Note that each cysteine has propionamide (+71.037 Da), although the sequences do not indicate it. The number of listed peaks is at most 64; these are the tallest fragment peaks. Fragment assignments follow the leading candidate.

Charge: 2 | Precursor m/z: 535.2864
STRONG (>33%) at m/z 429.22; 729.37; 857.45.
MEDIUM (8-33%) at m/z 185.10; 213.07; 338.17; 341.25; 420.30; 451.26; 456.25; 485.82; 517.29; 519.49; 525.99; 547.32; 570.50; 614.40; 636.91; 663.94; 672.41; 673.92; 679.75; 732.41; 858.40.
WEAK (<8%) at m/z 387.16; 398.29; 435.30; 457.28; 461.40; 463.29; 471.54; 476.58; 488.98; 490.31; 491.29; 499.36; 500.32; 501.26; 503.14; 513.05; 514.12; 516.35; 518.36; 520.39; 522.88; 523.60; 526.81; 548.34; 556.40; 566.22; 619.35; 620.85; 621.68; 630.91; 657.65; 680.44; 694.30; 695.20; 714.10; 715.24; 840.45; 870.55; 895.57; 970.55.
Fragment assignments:
185.10 a(2)
213.07 b(2)
338.17 y(2)
341.25 b(3)
420.30 y(6)-H2O++
429.22 y(6)++
451.26 y(3)
456.25 b(4)
457.28 b(4) isotope
485.82 y(7)++
614.40 y(4)
619.35 b(5)
729.37 y(5)
732.41 b(6)
840.45 y(6)-NH3
857.45 y(6)
858.40 y(6) isotope
895.57 b(7)
970.55 y(7)
ID: VLQDYLYR - confident
Theoretical neutral mass: 1068.5604 Da | Bonds covered: 7 of 7 | Precursor neutral mass: 1068.558 Da | Residues the ladder does not order: none

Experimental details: Experimental condition: run type: fraction series; organism: Methanosaeta and Candidatus Velamenicoccus archaeovorus (enrichment culture); material: cells; medium: methanogenic medium with limonene as carbon source; extract: 10 000 S pellet (10kS cells); fraction: gel slice 10. The peptides come from proteins digested with trypsin. Precursors were fragmented using CID; instrument: LTQ Orbitrap Velos. Low-resolution MS/MS; allow 0.5 m/z on fragment masses.